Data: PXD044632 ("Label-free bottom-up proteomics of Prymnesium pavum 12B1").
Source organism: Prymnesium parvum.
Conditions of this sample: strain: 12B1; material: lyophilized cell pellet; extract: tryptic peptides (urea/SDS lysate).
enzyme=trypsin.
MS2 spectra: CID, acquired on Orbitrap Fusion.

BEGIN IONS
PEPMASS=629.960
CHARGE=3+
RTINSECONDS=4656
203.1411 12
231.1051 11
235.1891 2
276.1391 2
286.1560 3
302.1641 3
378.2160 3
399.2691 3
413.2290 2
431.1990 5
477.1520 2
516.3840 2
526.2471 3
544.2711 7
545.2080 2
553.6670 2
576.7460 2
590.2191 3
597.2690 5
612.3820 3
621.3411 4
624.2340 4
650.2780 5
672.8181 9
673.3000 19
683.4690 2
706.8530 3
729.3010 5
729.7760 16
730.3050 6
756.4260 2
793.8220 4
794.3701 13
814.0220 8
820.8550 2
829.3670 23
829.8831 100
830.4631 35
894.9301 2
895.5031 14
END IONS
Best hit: VMAEIGC(+57.02)NHMGDLEIAK
Confidence in the match: very likely
Other possibilities: n/a
Modified residues: carbamidomethylation on C7 | Formula: C78H130N22O26S3 | Monoisotopic mass: 1886.8689 Da | Cleavages seen: 5 of 16 | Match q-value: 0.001 | Observed mass: 1886.858 Da | Residues whose order the peaks leave open: G6-K17
Marked peaks: 302.1641 b3 | 431.1990 b4 | 544.2711 b5 | 672.8181 y12++ | 820.8550 y15-NH3++ | 829.3670 y15++ | 894.9301 y16++